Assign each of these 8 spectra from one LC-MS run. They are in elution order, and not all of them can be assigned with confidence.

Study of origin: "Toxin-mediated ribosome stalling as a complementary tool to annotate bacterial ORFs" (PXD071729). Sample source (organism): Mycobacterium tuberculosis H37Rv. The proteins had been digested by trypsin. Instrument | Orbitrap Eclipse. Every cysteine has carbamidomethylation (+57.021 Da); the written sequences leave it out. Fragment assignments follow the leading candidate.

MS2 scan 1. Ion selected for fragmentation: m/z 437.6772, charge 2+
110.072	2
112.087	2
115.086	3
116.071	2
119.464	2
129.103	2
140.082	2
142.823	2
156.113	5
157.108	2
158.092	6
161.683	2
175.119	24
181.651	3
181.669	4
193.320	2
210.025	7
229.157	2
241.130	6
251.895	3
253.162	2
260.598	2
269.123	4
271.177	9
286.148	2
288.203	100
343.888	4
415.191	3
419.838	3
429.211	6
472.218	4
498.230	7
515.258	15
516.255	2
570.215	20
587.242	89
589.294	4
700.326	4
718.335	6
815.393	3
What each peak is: -
Match: no confident match

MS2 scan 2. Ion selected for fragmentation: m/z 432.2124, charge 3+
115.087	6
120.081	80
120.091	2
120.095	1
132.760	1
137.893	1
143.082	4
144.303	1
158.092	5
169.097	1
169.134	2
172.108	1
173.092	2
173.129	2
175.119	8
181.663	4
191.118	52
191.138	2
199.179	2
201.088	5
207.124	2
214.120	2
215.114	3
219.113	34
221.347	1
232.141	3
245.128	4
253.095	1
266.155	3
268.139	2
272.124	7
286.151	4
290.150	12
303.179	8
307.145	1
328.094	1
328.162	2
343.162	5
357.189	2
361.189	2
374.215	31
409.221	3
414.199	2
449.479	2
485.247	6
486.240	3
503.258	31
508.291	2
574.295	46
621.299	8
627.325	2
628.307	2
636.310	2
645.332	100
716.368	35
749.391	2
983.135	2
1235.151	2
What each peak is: -
Match: not identified
Part of the spectrum fits: FAAAEAAGR (2+), giving 175.119 -> y1 | 219.113 -> b2 | 232.141 -> y2 | 290.150 -> b3 | 303.179 -> y3 | 361.189 -> b4 | 374.215 -> y4 | 503.258 -> y5 | 574.295 -> y6 | 645.332 -> y7 | 716.368 -> y8

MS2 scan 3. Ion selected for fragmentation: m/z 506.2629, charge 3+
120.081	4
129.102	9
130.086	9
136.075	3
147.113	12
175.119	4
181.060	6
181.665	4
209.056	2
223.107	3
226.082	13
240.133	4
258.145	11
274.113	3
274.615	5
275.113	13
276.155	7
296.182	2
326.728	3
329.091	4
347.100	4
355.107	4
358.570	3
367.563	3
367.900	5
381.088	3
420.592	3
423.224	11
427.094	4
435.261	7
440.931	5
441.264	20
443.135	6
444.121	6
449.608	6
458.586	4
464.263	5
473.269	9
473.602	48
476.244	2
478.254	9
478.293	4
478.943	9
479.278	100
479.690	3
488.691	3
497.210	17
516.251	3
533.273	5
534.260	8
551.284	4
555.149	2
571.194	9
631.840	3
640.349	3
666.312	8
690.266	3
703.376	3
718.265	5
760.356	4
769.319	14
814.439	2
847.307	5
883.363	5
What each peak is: -
Match: unknown

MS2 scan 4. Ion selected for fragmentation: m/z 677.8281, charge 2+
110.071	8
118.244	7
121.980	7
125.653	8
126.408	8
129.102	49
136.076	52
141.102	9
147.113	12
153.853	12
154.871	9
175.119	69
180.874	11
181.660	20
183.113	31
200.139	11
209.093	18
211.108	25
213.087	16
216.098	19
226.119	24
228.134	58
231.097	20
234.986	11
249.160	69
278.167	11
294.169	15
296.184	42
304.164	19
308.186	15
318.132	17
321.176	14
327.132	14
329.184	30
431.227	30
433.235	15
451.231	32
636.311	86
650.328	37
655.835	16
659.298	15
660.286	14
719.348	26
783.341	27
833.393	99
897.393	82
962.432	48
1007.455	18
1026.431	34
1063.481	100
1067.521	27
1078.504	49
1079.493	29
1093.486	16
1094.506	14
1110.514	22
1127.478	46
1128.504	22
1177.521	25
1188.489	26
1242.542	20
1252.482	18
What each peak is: -
Match: unknown
Part of the spectrum fits: INTENM[+15.9949]GQFER (2+), giving 175.119 -> y1 | 228.134 -> b2 | 304.164 -> y2 | 329.184 -> b3 | 451.231 -> y3 | 636.311 -> y5 | 783.341 -> y6 | 897.393 -> y7 | 1026.431 -> y8 | 1127.478 -> y9

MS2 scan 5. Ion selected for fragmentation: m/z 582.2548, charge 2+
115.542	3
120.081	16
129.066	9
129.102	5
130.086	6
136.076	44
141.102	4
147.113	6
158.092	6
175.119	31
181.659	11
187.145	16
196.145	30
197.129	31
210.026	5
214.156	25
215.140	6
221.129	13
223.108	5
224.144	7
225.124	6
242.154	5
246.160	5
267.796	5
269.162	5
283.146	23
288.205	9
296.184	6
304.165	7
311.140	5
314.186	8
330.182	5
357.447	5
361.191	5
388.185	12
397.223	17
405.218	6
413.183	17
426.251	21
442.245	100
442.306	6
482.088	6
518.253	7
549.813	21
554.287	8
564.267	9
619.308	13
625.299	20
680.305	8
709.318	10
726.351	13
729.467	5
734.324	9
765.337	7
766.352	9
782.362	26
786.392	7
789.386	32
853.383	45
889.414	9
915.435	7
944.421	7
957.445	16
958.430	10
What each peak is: -
Match: not identified

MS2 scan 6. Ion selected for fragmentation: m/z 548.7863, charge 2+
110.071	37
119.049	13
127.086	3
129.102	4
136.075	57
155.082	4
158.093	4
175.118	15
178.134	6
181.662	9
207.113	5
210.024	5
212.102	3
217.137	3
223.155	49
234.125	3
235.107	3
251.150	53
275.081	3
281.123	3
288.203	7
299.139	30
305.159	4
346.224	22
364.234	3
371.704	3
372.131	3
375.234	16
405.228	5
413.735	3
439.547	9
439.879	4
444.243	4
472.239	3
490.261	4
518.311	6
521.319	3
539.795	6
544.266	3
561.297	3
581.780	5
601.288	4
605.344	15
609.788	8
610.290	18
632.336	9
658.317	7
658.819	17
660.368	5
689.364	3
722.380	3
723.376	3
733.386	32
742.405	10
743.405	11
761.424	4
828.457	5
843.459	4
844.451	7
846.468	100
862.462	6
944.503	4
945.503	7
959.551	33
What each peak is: 136.075 -> immonium Y | 158.093 -> y1-NH3 | 175.118 -> y1 | 207.113 -> a2 | 235.107 -> b2 | 288.203 -> y2 | 660.368 -> y6 | 743.405 -> y7-H2O | 761.424 -> y7 | 844.451 -> y8-H2O | 862.462 -> y8
Match: YATTGSLDIR
Chance of being right: 0.75
Alternatives: none close
Another precursor seems to contribute: HLLTAADLSR (2+), giving 251.150 -> b2 | 364.234 -> b3 | 375.234 -> y3 | 490.261 -> y4 | 561.297 -> y5 | 632.336 -> y6 | 722.380 -> b7 | 733.386 -> y7 | 846.468 -> y8 | 959.551 -> y9

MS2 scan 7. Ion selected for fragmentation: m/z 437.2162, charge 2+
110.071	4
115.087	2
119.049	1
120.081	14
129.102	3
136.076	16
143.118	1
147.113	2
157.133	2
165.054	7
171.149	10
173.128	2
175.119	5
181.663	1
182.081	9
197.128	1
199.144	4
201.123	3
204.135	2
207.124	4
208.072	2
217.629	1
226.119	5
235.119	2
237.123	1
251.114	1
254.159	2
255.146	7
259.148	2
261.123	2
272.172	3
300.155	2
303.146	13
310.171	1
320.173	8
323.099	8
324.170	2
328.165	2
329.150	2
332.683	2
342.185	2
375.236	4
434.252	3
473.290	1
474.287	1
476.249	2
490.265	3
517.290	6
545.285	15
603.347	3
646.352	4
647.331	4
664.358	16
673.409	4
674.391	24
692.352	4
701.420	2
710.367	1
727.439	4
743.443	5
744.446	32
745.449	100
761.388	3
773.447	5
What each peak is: -
Match: unassigned

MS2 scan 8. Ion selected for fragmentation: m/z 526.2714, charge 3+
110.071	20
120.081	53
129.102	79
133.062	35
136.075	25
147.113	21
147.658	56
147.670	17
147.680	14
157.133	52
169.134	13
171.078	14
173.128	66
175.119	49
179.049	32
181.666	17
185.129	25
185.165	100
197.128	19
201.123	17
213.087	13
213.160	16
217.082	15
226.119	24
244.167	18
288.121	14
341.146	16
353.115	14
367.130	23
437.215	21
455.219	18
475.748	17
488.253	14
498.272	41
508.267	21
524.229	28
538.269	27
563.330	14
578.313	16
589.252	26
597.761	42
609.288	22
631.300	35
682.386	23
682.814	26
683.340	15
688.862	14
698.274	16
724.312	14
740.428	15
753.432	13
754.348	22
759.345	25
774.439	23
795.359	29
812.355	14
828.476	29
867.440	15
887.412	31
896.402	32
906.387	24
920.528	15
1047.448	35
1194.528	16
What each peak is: -
Match: unidentified